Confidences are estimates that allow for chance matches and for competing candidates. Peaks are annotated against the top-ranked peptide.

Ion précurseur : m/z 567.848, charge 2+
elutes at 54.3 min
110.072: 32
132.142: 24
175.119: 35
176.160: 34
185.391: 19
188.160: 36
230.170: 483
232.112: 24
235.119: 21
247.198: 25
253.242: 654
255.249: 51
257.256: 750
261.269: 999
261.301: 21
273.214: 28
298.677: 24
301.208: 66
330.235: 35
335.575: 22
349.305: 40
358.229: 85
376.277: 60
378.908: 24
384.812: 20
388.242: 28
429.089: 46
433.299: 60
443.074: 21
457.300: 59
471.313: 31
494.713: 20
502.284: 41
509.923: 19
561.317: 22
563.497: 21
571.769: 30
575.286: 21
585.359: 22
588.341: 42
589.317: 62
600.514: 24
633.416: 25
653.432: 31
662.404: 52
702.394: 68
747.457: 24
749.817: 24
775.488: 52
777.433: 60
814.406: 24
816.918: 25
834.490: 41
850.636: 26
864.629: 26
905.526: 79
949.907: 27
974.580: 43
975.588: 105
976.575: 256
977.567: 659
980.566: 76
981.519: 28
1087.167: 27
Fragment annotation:
- 376.277: y1
- 433.299: y2
- 633.416: y4
- 747.457: y5
- 834.490: y6
- 301.208: b1
- 388.242: b2
- 502.284: b3
- 589.317: b4
- 702.394: b5
- 273.214: a1
- 230.170: tag ion
Proposed peptide: (tmt)-ASNSLGK(tmt)
ID confidence: 90%
Also possible: -
Elemental formula: C43[13C]8H89N11[15N]2O15 | Intensity explained: 17% | Precursor neutral mass: 1133.681 Da

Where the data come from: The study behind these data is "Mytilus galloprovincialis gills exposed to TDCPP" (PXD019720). Organism of origin: Mytilus galloprovincialis. The digest was prepared with trypsin. Analysis was carried out on LTQ Orbitrap Elite.